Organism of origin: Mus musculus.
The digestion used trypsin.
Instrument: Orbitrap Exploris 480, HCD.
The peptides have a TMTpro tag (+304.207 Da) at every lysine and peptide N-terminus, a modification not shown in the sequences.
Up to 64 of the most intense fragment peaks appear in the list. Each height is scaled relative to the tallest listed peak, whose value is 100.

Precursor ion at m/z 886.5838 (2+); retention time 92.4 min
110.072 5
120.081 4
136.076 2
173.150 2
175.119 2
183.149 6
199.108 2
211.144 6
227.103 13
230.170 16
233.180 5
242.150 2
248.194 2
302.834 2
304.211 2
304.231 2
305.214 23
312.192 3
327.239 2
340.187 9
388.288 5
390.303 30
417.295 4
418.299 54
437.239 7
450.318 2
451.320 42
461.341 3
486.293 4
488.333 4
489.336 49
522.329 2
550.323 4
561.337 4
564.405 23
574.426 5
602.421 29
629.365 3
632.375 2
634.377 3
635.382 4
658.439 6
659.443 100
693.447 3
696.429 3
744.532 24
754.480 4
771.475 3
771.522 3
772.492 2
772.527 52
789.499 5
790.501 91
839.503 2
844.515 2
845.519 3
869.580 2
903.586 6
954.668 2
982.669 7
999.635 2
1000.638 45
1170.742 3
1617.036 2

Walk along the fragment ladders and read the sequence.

Since the precursor at m/z 886.5838 has charge 2+, its neutral mass is 1771.153 Da.

Take water plus a proton (19.018) as the start and read the y series from the C-terminus:
y1 451.320: +432.302 = K(+304.21)
y2 564.405: +113.085 = L/I
y3 693.447: +129.042 = E
y4 790.501: +97.054 = P
y5 903.586: +113.085 = L/I
y6 1000.638: +97.052 = P
y8 1170.742: +170.104 = a gap consistent with A + V, or G + L/I
From the last y ion to the intact peptide (MH+): 601.42 = an open gap

b series, read from the N-terminus, beginning at a proton (1.007):
b1 418.299: +417.292 = L/I with the terminal +304.21
b2 489.336: +71.037 = A
b3 602.421: +113.085 = L/I
b4 659.443: +57.022 = G
b5 772.527: +113.084 = L/I
b6 869.580: +97.053 = P
b7 982.669: +113.089 = L/I

Record: peptide IALGIPLPEIK, matched; mass 1771.147 Da, calculated. The masses do not tell L from I, so that choice is not read from the ladders.

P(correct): 99%
Fragment matches:
183.15 → int. IP-CO
199.11 → int. PE-CO
211.14 → int. IP
227.10 → int. PE
242.15 → int. ALG
305.21 → cleaved tag
340.19 → int. LPE
390.30 → a1
418.30 → b1
437.24 → int. PLPE
451.32 → y1
461.34 → a2
489.34 → b2
550.32 → int. PLPEI
564.41 → y2
574.43 → a3
602.42 → b3
659.44 → b4
693.45 → y3
744.53 → a5
772.49 → y4-H2O
772.53 → b5
790.50 → y4
869.58 → b6
903.59 → y5
954.67 → a7
982.67 → b7
1000.64 → y6
1170.74 → y8